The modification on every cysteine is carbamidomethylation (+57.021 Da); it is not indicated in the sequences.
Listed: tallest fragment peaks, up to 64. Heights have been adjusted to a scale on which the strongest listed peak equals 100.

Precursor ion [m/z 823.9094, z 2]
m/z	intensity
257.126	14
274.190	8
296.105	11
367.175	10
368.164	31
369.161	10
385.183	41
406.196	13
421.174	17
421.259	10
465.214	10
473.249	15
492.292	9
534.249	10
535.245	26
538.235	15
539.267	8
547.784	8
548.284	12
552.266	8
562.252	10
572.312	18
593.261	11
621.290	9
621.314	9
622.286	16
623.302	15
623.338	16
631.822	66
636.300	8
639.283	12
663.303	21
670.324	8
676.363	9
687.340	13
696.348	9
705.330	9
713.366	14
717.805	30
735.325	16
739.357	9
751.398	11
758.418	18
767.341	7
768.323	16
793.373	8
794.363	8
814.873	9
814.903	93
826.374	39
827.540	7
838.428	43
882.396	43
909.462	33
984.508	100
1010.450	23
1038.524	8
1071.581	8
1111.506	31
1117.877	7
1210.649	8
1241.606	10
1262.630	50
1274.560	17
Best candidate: QQQPQQASQMAFVR
Posterior probability: 75%
Other contenders: -
Observed mass: 1645.804 Da
Ions assigned:
b2+	257.126
y2+	274.190
b3-H2O+	367.175
b3+	385.183
y3+	421.259
b4-NH3+	465.214
y4+	492.292
b5-NH3+	593.261
y11-NH3++	623.302
y5+	623.338
y11++	631.822
y12-NH3++	687.340
y6+	751.398
parent-H2O++	814.903
y7+	838.428
y8+	909.462
y11+	1262.630

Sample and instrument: The analysed material came from Adineta vaga. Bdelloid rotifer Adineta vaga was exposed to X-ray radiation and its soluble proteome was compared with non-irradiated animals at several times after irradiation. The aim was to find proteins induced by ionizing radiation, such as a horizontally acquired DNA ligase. Recorded for this sample: material: whole animal soluble protein extract. Proteins were cut into peptides with trypsin. The spectra were recorded on timsTOF Pro.